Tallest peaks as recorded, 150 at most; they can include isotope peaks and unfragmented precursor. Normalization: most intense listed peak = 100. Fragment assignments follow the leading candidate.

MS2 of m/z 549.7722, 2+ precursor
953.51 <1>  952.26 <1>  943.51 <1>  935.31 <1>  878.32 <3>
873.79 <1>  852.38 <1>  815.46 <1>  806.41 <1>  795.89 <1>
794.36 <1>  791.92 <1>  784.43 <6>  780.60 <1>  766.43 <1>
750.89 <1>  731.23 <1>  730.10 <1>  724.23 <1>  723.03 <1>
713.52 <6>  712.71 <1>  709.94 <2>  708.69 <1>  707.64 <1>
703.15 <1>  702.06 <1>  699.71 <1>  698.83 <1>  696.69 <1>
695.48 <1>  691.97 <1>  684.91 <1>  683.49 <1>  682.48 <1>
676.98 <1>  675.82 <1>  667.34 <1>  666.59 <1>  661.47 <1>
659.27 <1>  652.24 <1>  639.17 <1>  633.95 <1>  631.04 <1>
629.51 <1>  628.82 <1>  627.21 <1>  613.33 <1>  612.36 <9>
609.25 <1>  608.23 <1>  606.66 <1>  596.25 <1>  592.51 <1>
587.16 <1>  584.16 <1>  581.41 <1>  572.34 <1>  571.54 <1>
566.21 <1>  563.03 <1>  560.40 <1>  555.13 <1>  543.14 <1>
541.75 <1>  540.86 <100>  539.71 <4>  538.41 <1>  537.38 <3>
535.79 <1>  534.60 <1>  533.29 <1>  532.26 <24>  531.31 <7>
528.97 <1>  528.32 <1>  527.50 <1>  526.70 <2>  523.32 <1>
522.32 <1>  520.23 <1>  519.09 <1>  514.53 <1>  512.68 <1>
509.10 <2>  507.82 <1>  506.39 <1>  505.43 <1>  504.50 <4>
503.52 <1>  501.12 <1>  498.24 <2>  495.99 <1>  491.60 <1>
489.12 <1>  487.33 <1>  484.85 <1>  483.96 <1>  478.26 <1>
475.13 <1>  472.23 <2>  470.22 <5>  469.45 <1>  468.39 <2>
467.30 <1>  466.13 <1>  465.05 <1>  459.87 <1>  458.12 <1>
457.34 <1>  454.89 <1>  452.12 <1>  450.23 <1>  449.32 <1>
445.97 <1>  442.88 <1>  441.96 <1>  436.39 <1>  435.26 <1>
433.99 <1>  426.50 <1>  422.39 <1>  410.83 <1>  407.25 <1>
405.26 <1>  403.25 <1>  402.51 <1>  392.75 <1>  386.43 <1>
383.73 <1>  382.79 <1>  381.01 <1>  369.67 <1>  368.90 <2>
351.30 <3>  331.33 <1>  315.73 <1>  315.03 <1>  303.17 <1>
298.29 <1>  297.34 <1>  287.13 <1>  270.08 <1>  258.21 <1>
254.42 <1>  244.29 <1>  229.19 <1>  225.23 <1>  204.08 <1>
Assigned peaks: y3 +FGK = 351.30, y6 +GGF = 612.36, y7 +T = 713.52, y8 +A = 784.43, y5-H2O = 537.38, b4-NH3 = 470.22, b8-NH3 = 878.32, p-H2O++ = 540.86, y5-H2O 13C = 538.41, y6 13C = 613.33
Interpretation: QWATGGFFGK
Assignment confidence: 0.99
Close rivals: none
Modified residues: none | Backbone bonds with an ion: 4 of 9 | Order not fixed by the main ion series: Q1-W2, G5-F7, F8-K10

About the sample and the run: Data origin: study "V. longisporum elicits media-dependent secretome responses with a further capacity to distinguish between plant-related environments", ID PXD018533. organism=Verticillium longisporum. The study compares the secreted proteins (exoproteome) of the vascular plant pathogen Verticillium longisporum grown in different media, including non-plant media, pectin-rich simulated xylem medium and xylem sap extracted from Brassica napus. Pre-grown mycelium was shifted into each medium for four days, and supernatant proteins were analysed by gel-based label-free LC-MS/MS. Experimental condition: strain: Vl43; material: culture supernatant (exoproteome); medium: simulated xylem medium; time: 4 days in test medium after 4 days pre-culture. Digestion of the proteins employed trypsin. Mass spectrometer: LTQ Orbitrap Velos. Fragmentation method: CID. Low-resolution MS/MS; allow 0.5 m/z on fragment masses.